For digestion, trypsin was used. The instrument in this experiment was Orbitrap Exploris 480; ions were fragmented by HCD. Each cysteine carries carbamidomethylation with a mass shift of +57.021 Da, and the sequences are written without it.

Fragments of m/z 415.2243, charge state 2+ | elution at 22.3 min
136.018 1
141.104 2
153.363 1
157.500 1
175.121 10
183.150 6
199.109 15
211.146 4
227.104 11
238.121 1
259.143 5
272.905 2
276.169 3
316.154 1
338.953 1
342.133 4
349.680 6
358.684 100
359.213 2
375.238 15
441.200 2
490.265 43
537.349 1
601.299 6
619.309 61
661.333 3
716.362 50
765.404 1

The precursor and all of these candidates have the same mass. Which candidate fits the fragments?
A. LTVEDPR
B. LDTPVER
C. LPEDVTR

(C)
Tally of matched b and y ions: 3 for A, 3 for B and 8 for C.

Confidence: 99%
Peak annotations: {"y1": 175.121, "a2": 183.150, "int(PE-CO)": 199.109, "b2": 211.146, "int(PE)": 227.104, "y2-NH3": 259.143, "y2": 276.169, "int(DVT)": 316.154, "int(PED)": 342.133, "y6-H2O++": 349.680, "y6++": 358.684, "y3": 375.238, "int(PEDV)": 441.200, "y4": 490.265, "y5-H2O": 601.299, "y5": 619.309, "y6": 716.362}